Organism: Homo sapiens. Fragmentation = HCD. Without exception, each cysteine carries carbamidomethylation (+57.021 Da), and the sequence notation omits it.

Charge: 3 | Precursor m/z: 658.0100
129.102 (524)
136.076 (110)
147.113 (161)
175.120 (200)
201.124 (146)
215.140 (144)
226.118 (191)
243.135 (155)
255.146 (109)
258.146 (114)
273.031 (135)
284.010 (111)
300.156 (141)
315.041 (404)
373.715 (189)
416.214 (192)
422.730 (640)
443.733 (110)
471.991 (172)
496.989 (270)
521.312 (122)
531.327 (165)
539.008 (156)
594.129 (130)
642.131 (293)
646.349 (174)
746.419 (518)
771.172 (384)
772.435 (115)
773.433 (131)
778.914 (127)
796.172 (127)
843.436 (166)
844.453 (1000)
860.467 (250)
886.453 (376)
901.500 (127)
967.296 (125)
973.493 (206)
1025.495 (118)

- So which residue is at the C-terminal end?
  That is arginine (R).

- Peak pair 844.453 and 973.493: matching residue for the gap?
  The gap comes to 129.040. The residue that fits is glutamate (E), residue mass 129.043.

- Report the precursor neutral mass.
  1971.008 Da, where the mass equals 3 times (m/z − 1.00728).

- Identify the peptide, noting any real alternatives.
  TGKEIEIDIEPTDKVER, fairly high, 90%

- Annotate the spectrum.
  * 844.453 = y(7)
* 422.730 = y(7) 2+
* 886.453 = b(8)
* 973.493 = y(8)
* 175.120 = y(1)
* 416.214 = b(4)
* 646.349 = y(5)
* 843.436 = y(14) 2+
* 531.327 = y(4)
* 778.914 = y(13) 2+
* 443.733 = b(8) 2+

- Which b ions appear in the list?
  b4 and b8.

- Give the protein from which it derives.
  Ubiquitin-like protein NEDD8 (NEDD8, Q15843), residues 9 to 25.

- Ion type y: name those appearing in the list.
  y1, y4, y5, y7, y8, y13 and y14.